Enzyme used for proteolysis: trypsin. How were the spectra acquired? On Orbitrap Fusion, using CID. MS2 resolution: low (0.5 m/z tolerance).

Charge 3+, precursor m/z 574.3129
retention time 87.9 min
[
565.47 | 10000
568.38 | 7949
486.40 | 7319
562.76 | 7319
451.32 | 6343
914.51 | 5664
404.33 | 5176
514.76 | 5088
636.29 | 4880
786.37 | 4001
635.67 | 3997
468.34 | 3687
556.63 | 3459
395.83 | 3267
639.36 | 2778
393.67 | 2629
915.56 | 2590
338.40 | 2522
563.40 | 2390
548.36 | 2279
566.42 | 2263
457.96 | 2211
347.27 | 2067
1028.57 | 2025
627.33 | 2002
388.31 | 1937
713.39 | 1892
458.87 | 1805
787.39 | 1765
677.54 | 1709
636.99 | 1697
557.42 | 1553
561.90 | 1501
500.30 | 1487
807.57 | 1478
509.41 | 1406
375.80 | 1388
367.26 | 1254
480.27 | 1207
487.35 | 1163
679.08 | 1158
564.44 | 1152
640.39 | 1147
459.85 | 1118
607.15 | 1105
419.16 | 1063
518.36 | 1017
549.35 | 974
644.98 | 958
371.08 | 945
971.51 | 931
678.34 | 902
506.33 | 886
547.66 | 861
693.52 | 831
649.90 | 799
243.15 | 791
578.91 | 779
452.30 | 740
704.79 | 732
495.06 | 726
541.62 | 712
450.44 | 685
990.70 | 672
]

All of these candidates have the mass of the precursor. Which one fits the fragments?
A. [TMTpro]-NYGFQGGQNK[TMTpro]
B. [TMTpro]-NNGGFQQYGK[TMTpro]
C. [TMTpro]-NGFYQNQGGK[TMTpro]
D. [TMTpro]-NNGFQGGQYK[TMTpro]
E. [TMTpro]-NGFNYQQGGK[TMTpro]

(A)

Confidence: secure
Explained peaks: 347.27: y3++, 375.80: y4++, 404.33: y5++, 451.32: y1+, 452.30: y1+ 13C, 457.96: b5++, 468.34: y6++, 486.40: b6++, 514.76: b7++, 548.36: y2-NH3+, 549.35: y2-NH3+ 13C, 565.47: y2+, 566.42: y2+ 13C, 568.38: precursor-H2O+++, 578.91: b8++, 636.29: b9++, 639.36: b3+, 640.39: b3+ 13C, 693.52: y3+, 786.37: b4+, 787.39: b4+ 13C, 807.57: y5+, 914.51: b5+, 915.56: b5+ 13C, 971.51: b6+, 1028.57: b7+